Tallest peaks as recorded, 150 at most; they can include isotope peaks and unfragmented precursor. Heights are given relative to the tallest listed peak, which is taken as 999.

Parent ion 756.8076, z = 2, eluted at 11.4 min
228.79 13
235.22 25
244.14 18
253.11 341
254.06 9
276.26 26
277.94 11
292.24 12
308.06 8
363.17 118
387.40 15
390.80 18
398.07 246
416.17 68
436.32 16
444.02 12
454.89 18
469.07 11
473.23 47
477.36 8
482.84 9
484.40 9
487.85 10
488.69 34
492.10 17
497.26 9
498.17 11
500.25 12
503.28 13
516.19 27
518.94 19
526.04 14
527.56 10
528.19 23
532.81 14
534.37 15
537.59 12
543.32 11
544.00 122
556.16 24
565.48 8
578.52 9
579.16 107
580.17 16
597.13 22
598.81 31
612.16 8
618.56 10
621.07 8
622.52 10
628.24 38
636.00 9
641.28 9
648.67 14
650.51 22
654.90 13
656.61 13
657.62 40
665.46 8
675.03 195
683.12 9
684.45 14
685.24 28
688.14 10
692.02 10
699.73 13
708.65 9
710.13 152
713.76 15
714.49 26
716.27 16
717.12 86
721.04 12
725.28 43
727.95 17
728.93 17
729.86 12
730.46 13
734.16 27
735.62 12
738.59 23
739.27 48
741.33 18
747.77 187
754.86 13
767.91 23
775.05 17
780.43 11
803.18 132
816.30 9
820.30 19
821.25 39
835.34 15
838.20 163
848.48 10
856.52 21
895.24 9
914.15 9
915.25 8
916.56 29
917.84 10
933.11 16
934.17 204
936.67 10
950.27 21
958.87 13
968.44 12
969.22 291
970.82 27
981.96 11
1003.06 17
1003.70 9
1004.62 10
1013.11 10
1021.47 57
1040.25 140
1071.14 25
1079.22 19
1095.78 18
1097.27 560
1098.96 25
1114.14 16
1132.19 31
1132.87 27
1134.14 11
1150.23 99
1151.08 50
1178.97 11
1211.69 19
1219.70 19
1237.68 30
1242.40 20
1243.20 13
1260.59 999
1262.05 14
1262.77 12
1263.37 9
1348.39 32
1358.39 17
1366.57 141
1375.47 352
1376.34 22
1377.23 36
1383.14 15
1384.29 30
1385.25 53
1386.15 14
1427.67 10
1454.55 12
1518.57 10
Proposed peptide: HDYGAMQMSESEK [99%]
Formula: C61H93N17O24S2
Share of listed intensity explained: 71%
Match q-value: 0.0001
Fragment assignments: 253.11: b2+; 276.26: y2+; 363.17: y3+; 398.07: b3-H2O+; 416.17: b3+; 473.23: b4+; 516.19: a5+; 544.00: b5+; 579.16: y5+; 580.17: y5+ M+1; 675.03: b6+; 710.13: y6+; 747.77: precursor-H2O++; 803.18: b7+; 821.25: y7-NH3+; 838.20: y7+; 934.17: b8+; 969.22: y8+; 1021.47: b9+; 1040.25: y9+; 1097.27: y10+; 1132.19: b10-H2O+; 1150.23: b10+; 1151.08: b10+ M+1; 1260.59: y11+; 1348.39: b12-H2O+; 1366.57: b12+; 1375.47: y12+; 1376.34: y12+ M+1

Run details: Cleavage enzyme: trypsin. Acquisition: CID on Orbitrap Fusion Lumos. The fragment scans are low resolution (about ±0.5 m/z).